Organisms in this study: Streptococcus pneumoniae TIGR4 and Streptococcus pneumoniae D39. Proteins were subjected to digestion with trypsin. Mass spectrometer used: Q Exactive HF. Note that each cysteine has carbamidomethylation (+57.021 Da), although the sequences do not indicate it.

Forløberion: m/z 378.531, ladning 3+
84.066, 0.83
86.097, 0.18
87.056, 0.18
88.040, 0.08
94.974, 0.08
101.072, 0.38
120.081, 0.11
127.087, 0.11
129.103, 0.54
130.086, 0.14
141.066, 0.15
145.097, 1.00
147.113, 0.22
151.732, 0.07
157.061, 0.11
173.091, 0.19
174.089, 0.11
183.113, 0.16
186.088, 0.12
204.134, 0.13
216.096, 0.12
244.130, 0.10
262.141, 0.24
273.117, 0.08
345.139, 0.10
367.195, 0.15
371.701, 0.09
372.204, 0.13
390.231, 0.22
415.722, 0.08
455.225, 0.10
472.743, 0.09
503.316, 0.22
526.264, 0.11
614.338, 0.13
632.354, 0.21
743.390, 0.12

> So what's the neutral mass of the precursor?
M = (m/z − 1.00728) × 3 = 1132.571 Da.

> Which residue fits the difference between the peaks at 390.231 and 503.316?
That is a gap of 113.085, so it matches leucine or isoleucine (L/I) (residue mass 113.084).

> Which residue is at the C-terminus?
That is lysine (K).

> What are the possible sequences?
TANSQELKDK
Match confidence: firm

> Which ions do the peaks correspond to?
| m/z | ion |
|---|---|
| 86.10 | imm(L/I) |
| 87.06 | imm(N) |
| 101.07 | imm(Q) |
| 129.10 | y1-H2O |
| 130.09 | y1-NH3 |
| 145.10 | a2 |
| 147.11 | y1 |
| 173.09 | b2 |
| 186.09 | int. AN |
| 216.10 | int. SQ |
| 244.13 | y2-H2O |
| 262.14 | y2 |
| 273.12 | int. ANS |
| 345.14 | int. SQE |
| 371.70 | y6-H2O^2+ |
| 372.20 | y6-NH3^2+ |
| 390.23 | y3 |
| 415.72 | y7-NH3^2+ |
| 472.74 | y8-NH3^2+ |
| 503.32 | y4 |
| 614.34 | y5-H2O |
| 632.35 | y5 |
| 743.39 | y6-NH3 |

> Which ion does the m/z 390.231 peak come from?
The peak at m/z 390.231 is y3: the last 3 residues (KDK), charge 1+.

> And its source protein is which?
Lysine--tRNA ligase (lysS, Q04LI2, Streptococcus pneumoniae), residues 38 to 47.

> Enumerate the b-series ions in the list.
b2.